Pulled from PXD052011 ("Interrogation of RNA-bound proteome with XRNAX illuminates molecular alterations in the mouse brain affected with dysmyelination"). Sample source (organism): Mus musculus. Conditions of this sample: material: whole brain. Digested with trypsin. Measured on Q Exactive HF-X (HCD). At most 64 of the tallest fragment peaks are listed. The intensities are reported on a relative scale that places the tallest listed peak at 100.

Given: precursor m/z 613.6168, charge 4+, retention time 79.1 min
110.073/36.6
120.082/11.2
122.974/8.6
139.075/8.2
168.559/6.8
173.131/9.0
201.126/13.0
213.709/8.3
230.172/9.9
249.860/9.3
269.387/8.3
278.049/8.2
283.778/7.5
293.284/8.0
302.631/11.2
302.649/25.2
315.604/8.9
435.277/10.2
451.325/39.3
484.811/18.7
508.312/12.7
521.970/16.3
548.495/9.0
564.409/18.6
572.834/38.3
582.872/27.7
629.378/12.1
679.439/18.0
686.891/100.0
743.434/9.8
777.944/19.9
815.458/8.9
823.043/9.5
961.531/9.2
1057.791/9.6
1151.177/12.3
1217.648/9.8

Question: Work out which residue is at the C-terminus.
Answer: Lysine, K.

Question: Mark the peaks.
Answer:
451.325	y1 +K[+304.2071]
564.409	y2 +L
679.439	y3 +D
508.312	b3²⁺ +[+304.2071]-YDK[+304.2071]
572.834	b4²⁺ +Q[+0.9840]
629.378	b5²⁺ +I
686.891	b6²⁺ +D
743.434	b7²⁺ +L
777.944	b8-H2O²⁺
173.131	int. LS-CO
201.126	int. LS

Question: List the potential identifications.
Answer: [+304.2071]-YDK[+304.2071]Q[+0.9840]IDLSTVDLK[+304.2071]
Conf.: secure, 99%

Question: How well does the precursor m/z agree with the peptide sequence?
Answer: The error is +11.9 ppm, given a calculated m/z of 613.6095.

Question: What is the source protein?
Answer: Mesencephalic astrocyte-derived neurotrophic factor (Manf, Q9CXI5), residues 118 to 130.

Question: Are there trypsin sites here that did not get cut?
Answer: The count is 1, after K3.